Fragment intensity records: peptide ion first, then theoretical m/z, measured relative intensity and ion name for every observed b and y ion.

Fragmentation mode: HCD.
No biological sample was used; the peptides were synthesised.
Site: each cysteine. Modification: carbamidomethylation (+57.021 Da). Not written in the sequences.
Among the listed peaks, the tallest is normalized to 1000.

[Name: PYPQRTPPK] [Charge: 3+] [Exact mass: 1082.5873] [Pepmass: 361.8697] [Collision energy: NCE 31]
mz=147.113, intensity=98, label=y1
mz=244.166, intensity=134, label=y2
mz=261.123, intensity=176, label=b2
mz=321.672, intensity=34, label=b5^2
mz=341.218, intensity=164, label=y3
mz=372.195, intensity=217, label=b6^2
mz=412.243, intensity=1000, label=y7^2
mz=442.266, intensity=30, label=y4
mz=493.775, intensity=176, label=y8^2
mz=598.367, intensity=83, label=y5
mz=726.426, intensity=205, label=y6
mz=823.478, intensity=87, label=y7
END

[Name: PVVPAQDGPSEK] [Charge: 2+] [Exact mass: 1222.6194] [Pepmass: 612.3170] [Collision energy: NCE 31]
mz=147.113, intensity=41, label=y1
mz=197.128, intensity=872, label=b2
mz=296.197, intensity=395, label=b3
mz=460.240, intensity=33, label=y4
mz=464.722, intensity=170, label=y9^2
mz=514.256, intensity=134, label=y10^2
mz=517.262, intensity=143, label=y5
mz=632.289, intensity=40, label=y6
mz=760.347, intensity=40, label=y7
mz=831.384, intensity=42, label=y8
mz=928.437, intensity=1000, label=y9
mz=1027.505, intensity=185, label=y10
mz=1126.574, intensity=26, label=y11
END

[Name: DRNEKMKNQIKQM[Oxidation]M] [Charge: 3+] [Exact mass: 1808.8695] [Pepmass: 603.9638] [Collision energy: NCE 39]
mz=150.058, intensity=353, label=y1
mz=272.135, intensity=147, label=b2
mz=297.094, intensity=809, label=y2
mz=386.178, intensity=129, label=b3
mz=387.682, intensity=335, label=b6^2
mz=425.152, intensity=147, label=y3
mz=451.729, intensity=806, label=b7^2
mz=508.751, intensity=286, label=b8^2
mz=515.221, intensity=768, label=b4
mz=553.247, intensity=615, label=y4
mz=572.780, intensity=707, label=b9^2
mz=629.322, intensity=896, label=b10^2
mz=643.316, intensity=1000, label=b5
mz=666.331, intensity=312, label=y5
mz=693.370, intensity=442, label=b11^2
mz=757.399, intensity=496, label=b12^2
mz=774.356, intensity=771, label=b6
mz=794.390, intensity=166, label=y6
mz=902.451, intensity=338, label=b7
mz=908.433, intensity=259, label=y7
mz=1257.637, intensity=135, label=b10
END

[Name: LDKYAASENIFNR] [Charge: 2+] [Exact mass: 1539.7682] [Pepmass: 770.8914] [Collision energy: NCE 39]
mz=175.119, intensity=423, label=y1
mz=229.118, intensity=34, label=b2
mz=289.162, intensity=113, label=y2
mz=357.213, intensity=38, label=b3
mz=436.230, intensity=170, label=y3
mz=520.277, intensity=261, label=b4
mz=549.314, intensity=95, label=y4
mz=591.314, intensity=29, label=b5
mz=663.357, intensity=299, label=y5
mz=792.400, intensity=128, label=y6
mz=879.432, intensity=408, label=y7
mz=950.469, intensity=690, label=y8
mz=1021.506, intensity=1000, label=y9
mz=1184.569, intensity=631, label=y10
mz=1312.664, intensity=31, label=y11
END

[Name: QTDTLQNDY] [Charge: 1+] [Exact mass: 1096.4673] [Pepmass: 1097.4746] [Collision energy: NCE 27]
mz=182.081, intensity=51, label=y1
mz=230.114, intensity=122, label=b2
mz=297.108, intensity=135, label=y2
mz=345.140, intensity=154, label=b3
mz=411.151, intensity=1000, label=y3
mz=446.188, intensity=465, label=b4
mz=539.210, intensity=588, label=y4
mz=559.272, intensity=559, label=b5
mz=652.294, intensity=312, label=y5
mz=687.331, intensity=401, label=b6
mz=753.341, intensity=76, label=y6
mz=801.374, intensity=115, label=b7
mz=916.401, intensity=234, label=b8
END